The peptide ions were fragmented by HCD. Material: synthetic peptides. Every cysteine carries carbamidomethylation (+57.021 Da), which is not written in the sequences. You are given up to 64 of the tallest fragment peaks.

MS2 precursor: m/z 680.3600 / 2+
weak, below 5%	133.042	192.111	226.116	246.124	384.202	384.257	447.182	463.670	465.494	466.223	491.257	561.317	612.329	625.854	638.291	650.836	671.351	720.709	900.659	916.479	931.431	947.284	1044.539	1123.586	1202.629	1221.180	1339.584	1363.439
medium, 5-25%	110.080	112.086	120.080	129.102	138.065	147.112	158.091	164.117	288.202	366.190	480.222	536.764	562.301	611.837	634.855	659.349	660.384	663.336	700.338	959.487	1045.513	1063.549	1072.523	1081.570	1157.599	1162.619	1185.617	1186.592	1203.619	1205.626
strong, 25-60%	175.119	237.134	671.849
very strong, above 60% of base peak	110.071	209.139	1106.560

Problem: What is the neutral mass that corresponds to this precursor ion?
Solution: 1358.705 Da, calculated as (m/z − 1.00728) × 2.

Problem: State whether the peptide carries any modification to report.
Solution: No reportable modification.

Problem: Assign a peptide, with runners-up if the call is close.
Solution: HVFCRVCILR (firm)

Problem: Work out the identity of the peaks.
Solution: {"a2": 209.139, "y8-NH3": 1106.560, "H immonium": 110.071, "y1": 175.119, "b2": 237.134, "precursor-NH3 2+": 671.849, "y9-NH3": 1205.626, "b3-H2O": 366.190, "b9": 1185.617, "b7 2+": 480.222, "y7-NH3": 959.487, "y5": 660.384, "F immonium": 120.080, "y1-NH3": 158.091, "b8 2+": 536.764, "y2": 288.202, "y9 2+": 611.837, "y8 2+": 562.301, "R-NH3 immonium": 112.086, "b5": 700.338, "b8": 1072.523, "y4": 561.317, "precursor-H2O 2+": 671.351, "y8": 1123.586, "b3": 384.202, "y3-NH3": 384.257, "C(cam) immonium": 133.042}

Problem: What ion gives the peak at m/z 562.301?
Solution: m/z 562.301 is due to y8 2+, that is, the last 8 residues (FCRVCILR), charge 2+.

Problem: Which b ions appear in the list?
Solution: b2, b3, b5, b7, b8 and b9.